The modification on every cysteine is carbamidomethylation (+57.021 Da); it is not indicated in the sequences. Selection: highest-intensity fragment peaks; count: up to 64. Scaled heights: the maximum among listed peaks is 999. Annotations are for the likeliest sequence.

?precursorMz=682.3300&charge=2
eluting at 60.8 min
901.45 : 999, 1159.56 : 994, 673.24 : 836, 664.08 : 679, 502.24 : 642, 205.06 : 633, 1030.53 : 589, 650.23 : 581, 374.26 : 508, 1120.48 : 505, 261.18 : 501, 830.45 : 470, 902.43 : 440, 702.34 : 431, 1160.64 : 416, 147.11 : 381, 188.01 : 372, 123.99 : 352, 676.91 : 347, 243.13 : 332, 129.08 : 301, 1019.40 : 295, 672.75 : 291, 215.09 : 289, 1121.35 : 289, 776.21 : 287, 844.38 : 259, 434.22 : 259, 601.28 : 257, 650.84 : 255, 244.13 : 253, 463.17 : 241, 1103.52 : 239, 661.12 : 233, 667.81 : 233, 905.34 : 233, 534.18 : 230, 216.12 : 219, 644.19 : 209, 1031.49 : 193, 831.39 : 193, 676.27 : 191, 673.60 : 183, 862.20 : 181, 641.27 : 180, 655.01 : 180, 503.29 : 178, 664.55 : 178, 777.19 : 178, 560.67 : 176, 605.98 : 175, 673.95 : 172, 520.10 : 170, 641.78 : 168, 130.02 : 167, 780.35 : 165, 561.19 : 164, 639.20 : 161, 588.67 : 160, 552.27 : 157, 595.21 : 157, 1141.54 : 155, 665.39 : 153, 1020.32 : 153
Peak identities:
| m/z | ion |
|---|---|
| 147.11 | y1 +K |
| 261.18 | y2 +N |
| 374.26 | y3 +L |
| 502.24 | y4 +Q |
| 601.28 | y5 +V |
| 702.34 | y6 +T |
| 830.45 | y7 +Q |
| 901.45 | y8 +A |
| 1030.53 | y9 +E |
| 1159.56 | y10 +E |
| 205.06 | b2 +GM[Oxidation] |
| 463.17 | b4 +EE |
| 534.18 | b5 +A |
| 862.20 | b8 +QTV |
| 1103.52 | b10 +QL |
| 129.08 | y1-18 |
| 243.13 | y2-18 |
| 1141.54 | y10-18 |
| 644.19 | b6-18 |
| 844.38 | b8-18 |
| 673.24 | p-18(2+) |
| 503.29 | y4 13C |
| 831.39 | y7 13C |
| 902.43 | y8 13C |
| 1031.49 | y9 13C |
| 1160.64 | y10 13C |
Match: GM[Oxidation]EEAQTVQLNK (confidence 0.99)
Mods: oxidation on M2 | Theoretical neutral mass: 1362.6449 Da | Error: +0.4 ppm | Intensity explained: 54% | Cleavages seen: 10 of 11 | Source protein: Vacuolar protein sorting-associated protein 37B (Vps37b, Q8R0J7) | Location: 34-45 | Taxon: Mus musculus

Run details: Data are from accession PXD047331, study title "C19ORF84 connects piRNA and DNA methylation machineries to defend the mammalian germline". The sample was obtained from Mus musculus. The peptides come from proteins digested with trypsin. Instrument: Orbitrap Fusion Lumos; fragmentation: HCD. The fragment scans are low resolution (about ±0.5 m/z).